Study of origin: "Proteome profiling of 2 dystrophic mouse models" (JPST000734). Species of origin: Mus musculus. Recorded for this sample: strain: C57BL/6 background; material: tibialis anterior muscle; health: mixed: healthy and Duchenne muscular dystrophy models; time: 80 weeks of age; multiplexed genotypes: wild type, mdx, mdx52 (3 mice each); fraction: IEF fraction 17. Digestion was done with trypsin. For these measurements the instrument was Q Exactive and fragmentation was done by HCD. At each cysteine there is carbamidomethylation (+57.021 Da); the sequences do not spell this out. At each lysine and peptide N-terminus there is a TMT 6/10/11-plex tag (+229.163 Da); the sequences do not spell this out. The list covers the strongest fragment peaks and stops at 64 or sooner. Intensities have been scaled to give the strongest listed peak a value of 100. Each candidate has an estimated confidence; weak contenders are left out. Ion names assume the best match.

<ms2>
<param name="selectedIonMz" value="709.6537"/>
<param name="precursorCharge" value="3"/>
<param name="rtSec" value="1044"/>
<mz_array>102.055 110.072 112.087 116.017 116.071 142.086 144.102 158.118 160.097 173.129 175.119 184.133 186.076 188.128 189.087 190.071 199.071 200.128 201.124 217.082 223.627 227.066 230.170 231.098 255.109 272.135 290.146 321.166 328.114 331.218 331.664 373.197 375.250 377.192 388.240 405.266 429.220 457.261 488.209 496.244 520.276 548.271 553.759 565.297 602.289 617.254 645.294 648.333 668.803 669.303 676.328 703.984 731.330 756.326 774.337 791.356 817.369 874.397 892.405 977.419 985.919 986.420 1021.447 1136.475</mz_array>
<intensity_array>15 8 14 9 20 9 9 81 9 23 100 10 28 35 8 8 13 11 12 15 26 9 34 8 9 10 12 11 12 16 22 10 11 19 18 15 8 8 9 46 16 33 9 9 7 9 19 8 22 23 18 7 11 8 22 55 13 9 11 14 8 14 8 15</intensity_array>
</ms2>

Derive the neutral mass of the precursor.
Mass (neutral) 2125.939 Da, computed as (m/z − 1.00728) × 3.

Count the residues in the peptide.
It has 16 residues.

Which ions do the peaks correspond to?
| m/z | ion |
|---|---|
| 175.12 | y1 |
| 290.15 | y2 |
| 223.63 | y3++ |
| 331.66 | y5++ |
| 496.24 | y8++ |
| 553.76 | y9++ |
| 668.80 | y11++ |
| 331.22 | b1 |
| 388.24 | b2 |
| 548.27 | b3 |
| 676.33 | b4 |
| 791.36 | b5 |
| 892.41 | b6 |
| 1021.45 | b7 |
| 1136.48 | b8 |
| 272.14 | y2-H2O |
| 429.22 | y3-NH3 |
| 645.29 | y5-NH3 |
| 774.34 | b5-NH3 |
| 874.40 | b6-H2O |
| 520.28 | a3 |
| 648.33 | a4 |
| 703.98 | precursor-NH3+++ |
| 173.13 | internal TV-CO |
| 189.09 | internal DT-CO |
| 199.07 | internal DT-H2O |
| 201.12 | internal TV |
| 217.08 | internal DT |
| 231.10 | internal TE |
| 488.21 | internal SERD |
| 102.06 | imm E |
| 112.09 | imm R-NH3 |
| 230.17 | intact tag |
| 669.30 | y11++ isotope |

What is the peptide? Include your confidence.
TGCQDTEDTVESERDR
Estimated confidence: 99%

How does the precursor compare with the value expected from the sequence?
The computed m/z is 709.6534; the error is therefore +0.4 ppm.

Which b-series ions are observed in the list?
b1, b2, b3, b4, b5, b6, b7 and b8.

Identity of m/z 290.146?
The ion observed at m/z 290.146 is y2. It represents the last 2 residues (DR), charge 1+.